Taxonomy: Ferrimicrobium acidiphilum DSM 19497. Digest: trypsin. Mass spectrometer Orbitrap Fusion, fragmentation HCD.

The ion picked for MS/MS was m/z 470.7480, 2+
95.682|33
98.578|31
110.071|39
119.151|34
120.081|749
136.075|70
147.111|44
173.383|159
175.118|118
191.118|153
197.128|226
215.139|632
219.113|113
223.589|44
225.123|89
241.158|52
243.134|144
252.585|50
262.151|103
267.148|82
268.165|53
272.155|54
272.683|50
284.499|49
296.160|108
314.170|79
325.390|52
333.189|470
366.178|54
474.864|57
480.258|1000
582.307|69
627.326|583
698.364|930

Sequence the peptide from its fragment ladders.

Converting the precursor at m/z 470.7480 (2+) to neutral mass gives 939.481 Da.

Reading from the C-terminal end, the y series starts at water plus a proton (19.018):
y1 175.118: +156.100 = R
y2 262.151: +87.033 = S
y3 333.189: +71.038 = A
y4 480.258: +147.069 = F
y5 627.326: +147.068 = F
y6 698.364: +71.038 = A
Step from the last y ion to MH+: 242.12 = possibly E + L/I, or K + N

b ions read from the N-terminal end; the starting point is a proton (1.007):
b2 243.134: +242.127 = possibly E + L/I, or K + N
b3 314.170: +71.036 = A

From these steps alone: [242.127 Da]AFFASR.

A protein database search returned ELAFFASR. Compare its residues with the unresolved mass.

- EL: calculated 242.127, observed 242.127
Peptide mass: 939.481 Da (calculated).

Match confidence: 0.99
Peak assignments: 175.118: y1+, 262.151: y2+, 333.189: y3+, 480.258: y4+, 627.326: y5+, 698.364: y6+, 243.134: b2+, 314.170: b3+, 225.123: b2-H2O+, 296.160: b3-H2O+, 215.139: a2+, 191.118: int(AF-CO), 219.113: int(AF), 120.081: immonium F